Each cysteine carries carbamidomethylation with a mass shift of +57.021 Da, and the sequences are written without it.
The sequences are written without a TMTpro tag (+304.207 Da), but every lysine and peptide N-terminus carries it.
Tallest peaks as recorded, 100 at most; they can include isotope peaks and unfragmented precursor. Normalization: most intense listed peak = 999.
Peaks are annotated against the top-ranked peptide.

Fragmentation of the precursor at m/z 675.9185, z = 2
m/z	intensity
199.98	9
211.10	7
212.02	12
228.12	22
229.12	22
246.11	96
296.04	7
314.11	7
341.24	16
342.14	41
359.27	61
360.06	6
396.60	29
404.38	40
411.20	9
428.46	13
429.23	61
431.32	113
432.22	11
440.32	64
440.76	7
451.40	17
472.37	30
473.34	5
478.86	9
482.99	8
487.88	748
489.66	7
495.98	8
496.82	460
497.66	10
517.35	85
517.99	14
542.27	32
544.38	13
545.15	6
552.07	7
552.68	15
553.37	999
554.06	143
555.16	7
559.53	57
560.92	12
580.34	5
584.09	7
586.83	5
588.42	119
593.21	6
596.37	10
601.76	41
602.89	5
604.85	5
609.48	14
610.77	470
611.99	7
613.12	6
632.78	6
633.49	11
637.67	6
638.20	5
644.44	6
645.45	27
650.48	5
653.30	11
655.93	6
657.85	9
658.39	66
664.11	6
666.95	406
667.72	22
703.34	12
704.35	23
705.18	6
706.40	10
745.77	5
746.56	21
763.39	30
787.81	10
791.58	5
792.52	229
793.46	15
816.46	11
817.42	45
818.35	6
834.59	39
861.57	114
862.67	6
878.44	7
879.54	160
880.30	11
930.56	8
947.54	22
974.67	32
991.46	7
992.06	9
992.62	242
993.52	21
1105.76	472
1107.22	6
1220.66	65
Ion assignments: y2 +NL 246.11, y3 +L 359.27, y4 +L 472.37, y7 +GFS 763.39, y8 +A 834.59, y9 +I 947.54, b1 +V 404.38, b2 +I 517.35, b3 +A 588.42, b4 +G 645.45, b5 +F 792.52, b6 +S 879.54, b7 +L 992.62, b8 +L 1105.76, y2-H2O 228.12, y2-NH3 229.12, y3-NH3 342.14, y5-NH3 542.27, y7-NH3 746.56, y8-NH3 817.42, b6-H2O 861.57, b7-H2O 974.67, prec-H2O 2+ 666.95, y4 iso1 473.34, b5 iso1 793.46, y8-NH3 iso1 818.35, b6-H2O iso1 862.67, b7 iso1 993.52
Candidates:
  VIAGFSLLNL: 0.99
Modified residues: only the fixed ones
Molecular formula: C58[13C]7H108N12[15N]2O16
Theoretical neutral mass: 1349.8243 Da
Precursor mass error: -1.4 ppm
Bonds covered: 8 of 9
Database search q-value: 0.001
Order not fixed by the main ion series: N9-L10

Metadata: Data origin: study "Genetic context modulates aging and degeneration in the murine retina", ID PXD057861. Species of origin: Mus musculus. Recorded for this sample: material: retina; mixed conditions: nine mouse strains at 4, 12 and 18 months, both sexes, plus pooled carrier channel. The protease here was trypsin. The fragmentation method was CID, and the measurements were made on Orbitrap Eclipse. Fragment masses are of low resolution, good to about 0.5 m/z.